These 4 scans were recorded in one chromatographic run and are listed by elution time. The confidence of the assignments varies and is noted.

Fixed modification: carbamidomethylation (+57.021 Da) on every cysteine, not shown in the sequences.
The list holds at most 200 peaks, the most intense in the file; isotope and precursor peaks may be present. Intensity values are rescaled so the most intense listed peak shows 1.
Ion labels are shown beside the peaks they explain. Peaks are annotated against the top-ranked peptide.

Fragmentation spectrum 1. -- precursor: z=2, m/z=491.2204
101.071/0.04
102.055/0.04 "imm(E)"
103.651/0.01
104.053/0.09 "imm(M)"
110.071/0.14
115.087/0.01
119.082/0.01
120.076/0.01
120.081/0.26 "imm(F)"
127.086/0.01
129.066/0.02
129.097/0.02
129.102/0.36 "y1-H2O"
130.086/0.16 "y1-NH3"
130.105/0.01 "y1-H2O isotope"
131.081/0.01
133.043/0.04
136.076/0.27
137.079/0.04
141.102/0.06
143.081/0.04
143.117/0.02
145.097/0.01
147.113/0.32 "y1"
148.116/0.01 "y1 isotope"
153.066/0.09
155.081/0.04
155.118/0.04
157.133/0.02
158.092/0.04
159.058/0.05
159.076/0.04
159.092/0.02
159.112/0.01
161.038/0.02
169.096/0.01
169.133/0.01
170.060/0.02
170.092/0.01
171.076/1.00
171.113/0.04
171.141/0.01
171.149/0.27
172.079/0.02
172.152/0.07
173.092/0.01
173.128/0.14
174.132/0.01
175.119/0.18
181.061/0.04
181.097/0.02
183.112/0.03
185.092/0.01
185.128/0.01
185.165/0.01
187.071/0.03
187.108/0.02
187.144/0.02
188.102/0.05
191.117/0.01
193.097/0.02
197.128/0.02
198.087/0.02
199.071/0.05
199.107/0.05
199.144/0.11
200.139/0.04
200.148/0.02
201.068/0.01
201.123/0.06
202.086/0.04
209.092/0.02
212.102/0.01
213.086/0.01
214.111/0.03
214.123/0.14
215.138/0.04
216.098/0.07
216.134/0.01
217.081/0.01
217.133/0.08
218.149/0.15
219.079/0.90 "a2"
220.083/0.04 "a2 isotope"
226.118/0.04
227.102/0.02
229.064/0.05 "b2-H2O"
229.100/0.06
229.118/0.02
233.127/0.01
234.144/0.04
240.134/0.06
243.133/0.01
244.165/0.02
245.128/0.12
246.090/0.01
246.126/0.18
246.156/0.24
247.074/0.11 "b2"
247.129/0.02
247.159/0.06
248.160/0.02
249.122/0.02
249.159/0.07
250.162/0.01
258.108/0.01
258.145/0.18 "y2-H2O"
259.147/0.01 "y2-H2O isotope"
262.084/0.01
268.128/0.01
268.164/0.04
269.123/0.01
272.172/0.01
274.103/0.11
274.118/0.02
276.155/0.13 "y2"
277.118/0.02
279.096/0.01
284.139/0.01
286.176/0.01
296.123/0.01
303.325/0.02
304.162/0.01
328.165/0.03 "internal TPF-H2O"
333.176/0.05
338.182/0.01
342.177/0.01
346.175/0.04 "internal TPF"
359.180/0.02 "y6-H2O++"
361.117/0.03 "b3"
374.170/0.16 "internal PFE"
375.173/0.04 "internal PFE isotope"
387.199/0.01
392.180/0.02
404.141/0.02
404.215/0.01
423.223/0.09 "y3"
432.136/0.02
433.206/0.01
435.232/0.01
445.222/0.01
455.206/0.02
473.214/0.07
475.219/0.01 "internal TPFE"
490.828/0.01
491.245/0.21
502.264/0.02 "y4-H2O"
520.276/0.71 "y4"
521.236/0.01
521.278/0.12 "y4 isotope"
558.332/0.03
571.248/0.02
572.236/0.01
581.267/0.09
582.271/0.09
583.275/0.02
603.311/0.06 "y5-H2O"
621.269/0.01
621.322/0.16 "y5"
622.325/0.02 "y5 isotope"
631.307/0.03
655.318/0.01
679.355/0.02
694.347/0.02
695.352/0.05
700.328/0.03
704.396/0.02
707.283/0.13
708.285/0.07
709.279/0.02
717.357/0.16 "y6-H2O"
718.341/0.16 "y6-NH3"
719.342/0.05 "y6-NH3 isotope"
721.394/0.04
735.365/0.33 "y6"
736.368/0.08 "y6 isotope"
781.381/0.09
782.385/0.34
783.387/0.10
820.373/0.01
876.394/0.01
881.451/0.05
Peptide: DMNTPFEK
Chance of being right: 0.95
Elemental formula: C42H64N10O15S | Monoisotopic mass: 980.4273 Da | Precursor mass error: -1.1 ppm | Share of listed intensity explained: 40% | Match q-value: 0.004
Probably co-isolated: VVSIGYDAR (2+, m/z 490.26): y1 175.119, b2 199.144, y2 246.156, b3 286.176, y5 581.267, y6 694.347, y7 781.381

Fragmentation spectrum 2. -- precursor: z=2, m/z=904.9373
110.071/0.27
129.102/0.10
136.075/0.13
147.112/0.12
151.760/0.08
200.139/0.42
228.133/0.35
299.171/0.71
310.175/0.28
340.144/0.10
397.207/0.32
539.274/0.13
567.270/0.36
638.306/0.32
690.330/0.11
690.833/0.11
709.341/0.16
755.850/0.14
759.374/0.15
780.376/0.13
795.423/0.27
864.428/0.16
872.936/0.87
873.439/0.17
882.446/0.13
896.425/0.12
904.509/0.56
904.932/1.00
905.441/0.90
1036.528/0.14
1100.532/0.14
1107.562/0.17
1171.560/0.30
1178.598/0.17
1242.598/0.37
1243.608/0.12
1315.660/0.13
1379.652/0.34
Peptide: no reliable match

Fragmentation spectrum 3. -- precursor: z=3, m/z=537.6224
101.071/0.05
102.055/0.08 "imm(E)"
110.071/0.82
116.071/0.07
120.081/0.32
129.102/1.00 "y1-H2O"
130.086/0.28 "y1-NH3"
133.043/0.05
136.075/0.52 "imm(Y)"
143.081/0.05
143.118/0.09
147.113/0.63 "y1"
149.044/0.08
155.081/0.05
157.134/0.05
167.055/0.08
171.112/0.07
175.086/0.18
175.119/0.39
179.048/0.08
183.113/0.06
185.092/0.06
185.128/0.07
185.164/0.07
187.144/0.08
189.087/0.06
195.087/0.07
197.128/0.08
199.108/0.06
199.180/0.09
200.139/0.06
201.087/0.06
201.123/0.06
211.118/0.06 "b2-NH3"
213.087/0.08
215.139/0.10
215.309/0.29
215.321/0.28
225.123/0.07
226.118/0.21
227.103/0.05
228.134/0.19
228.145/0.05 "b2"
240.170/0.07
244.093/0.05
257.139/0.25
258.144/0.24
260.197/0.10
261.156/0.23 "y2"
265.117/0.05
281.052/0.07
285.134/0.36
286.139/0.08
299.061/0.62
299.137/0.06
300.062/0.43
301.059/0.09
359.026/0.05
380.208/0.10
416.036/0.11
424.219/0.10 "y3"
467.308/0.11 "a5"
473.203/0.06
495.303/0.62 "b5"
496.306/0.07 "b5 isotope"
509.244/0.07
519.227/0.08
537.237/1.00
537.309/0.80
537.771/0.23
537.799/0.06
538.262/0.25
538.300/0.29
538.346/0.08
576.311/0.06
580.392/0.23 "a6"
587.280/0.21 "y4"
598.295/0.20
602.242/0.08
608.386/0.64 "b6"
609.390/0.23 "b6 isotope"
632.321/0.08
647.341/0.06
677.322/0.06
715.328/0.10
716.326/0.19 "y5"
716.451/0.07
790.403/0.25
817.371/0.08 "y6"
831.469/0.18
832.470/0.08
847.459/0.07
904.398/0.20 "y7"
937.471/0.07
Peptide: ARPAVIVSTEYYNK
Chance of being right: 0.99
Elemental formula: C73H115N19O22 | Monoisotopic mass: 1609.8464 Da | Precursor mass error: -0.6 ppm | Share of listed intensity explained: 32% | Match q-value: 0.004

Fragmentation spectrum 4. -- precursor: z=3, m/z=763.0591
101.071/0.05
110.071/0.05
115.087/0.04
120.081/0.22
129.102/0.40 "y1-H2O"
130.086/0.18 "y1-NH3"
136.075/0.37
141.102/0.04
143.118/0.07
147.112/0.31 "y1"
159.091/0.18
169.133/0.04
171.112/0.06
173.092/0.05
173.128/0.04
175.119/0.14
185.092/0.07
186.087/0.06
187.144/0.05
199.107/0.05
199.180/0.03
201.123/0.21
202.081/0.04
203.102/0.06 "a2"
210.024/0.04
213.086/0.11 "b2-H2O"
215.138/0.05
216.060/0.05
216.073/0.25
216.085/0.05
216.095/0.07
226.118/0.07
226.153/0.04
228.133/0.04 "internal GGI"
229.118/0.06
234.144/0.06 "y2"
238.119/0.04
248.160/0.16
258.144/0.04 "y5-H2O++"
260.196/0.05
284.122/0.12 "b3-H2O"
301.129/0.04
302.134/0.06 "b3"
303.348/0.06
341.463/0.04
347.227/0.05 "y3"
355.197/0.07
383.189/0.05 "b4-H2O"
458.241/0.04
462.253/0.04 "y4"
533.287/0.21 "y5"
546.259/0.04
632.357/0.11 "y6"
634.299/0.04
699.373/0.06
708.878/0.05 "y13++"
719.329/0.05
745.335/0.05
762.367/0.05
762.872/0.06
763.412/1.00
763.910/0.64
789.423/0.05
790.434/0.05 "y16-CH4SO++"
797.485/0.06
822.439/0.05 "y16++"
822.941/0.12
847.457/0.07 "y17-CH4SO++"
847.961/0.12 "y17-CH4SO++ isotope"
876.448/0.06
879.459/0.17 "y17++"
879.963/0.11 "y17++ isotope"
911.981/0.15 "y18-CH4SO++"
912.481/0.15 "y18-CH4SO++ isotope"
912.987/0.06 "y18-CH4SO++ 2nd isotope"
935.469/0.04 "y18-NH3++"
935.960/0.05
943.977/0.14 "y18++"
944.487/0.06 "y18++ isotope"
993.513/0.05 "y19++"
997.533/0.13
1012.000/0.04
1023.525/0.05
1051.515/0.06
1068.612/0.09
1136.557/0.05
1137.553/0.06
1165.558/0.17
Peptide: ETAVENGGIGRVDM[+15.9949]PLVADLSK
Chance of being right: 0.99
Elemental formula: C96H163N27O35S | Monoisotopic mass: 2286.1526 Da | Precursor mass error: +1.3 ppm | Share of listed intensity explained: 34% | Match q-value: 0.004

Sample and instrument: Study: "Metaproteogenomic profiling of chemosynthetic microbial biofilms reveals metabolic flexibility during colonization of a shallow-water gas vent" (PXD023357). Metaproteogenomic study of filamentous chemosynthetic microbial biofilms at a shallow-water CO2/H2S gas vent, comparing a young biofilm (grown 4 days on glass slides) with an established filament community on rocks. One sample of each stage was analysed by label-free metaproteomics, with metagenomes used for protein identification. Conditions of this sample: organism: microbial mat metagenome (Epsilon- and Gammaproteobacteria); material: filamentous microbial biofilm; setting: shallow-water marine gas vent, about 3 m depth; extract: total protein, Laemmli buffer and urea, in-gel trypsin digest; method: label-free nanoLC-MS/MS, C18, Q Exactive HF, data-dependent acquisition. The protein sample was treated with trypsin for digestion.